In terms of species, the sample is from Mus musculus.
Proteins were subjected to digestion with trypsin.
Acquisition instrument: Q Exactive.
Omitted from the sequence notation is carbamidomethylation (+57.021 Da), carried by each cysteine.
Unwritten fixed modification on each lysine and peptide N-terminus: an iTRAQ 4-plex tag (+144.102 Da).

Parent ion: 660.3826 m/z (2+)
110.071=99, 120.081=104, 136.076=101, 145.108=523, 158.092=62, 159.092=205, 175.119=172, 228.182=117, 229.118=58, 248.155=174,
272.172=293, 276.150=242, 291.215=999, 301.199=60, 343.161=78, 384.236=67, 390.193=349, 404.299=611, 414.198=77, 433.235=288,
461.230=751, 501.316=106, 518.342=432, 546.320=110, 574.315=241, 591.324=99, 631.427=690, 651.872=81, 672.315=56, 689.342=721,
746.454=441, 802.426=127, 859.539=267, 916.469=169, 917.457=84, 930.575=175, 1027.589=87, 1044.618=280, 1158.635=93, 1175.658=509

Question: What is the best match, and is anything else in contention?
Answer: MNALDLNLK [99%]

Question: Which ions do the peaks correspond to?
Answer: whole tag = 145.11 | int LD = 229.12 | a1 = 248.16 | b1 = 276.15 | y1 = 291.22 | int DLN = 343.16 | b2 = 390.19 | y2 = 404.30 | int NALD = 414.20 | a3 = 433.24 | b3 = 461.23 | y3-NH3 = 501.32 | y3 = 518.34 | a4 = 546.32 | b4 = 574.32 | y4 = 631.43 | p-NH3++ = 651.87 | b5-NH3 = 672.32 | b5 = 689.34 | y5 = 746.45 | b6 = 802.43 | y6 = 859.54 | b7 = 916.47 | y7 = 930.58 | y8-NH3 = 1027.59 | y8 = 1044.62

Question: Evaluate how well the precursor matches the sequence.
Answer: A theoretical m/z of 660.3834 puts the error at -1.2 ppm.

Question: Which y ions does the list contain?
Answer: y1, y2, y3, y4, y5, y6, y7 and y8.